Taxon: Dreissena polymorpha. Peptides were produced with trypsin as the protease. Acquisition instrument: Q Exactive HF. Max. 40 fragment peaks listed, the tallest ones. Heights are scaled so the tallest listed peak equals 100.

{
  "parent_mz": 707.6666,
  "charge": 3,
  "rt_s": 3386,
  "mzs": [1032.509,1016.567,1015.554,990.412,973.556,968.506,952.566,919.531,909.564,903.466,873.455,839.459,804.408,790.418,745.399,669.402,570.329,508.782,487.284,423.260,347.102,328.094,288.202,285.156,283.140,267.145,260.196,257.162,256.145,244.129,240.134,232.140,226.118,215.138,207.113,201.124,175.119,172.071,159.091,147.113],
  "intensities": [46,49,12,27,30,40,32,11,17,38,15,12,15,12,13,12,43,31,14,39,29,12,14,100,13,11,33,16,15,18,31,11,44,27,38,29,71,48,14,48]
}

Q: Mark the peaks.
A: 147.11 y1, 226.12 b2-H2O, 244.13 b2, 260.20 y2, 423.26 y3, 570.33 y4, 669.40 y5, 903.47 y7, 968.51 y8-CH4SO, 990.41 b9, 1032.51 y8

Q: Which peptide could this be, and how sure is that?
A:
* DKTTSDNNNVESM(ox)VFYLK 99%

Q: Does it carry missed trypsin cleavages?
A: Cleavage did not occur after K2; the total is 1.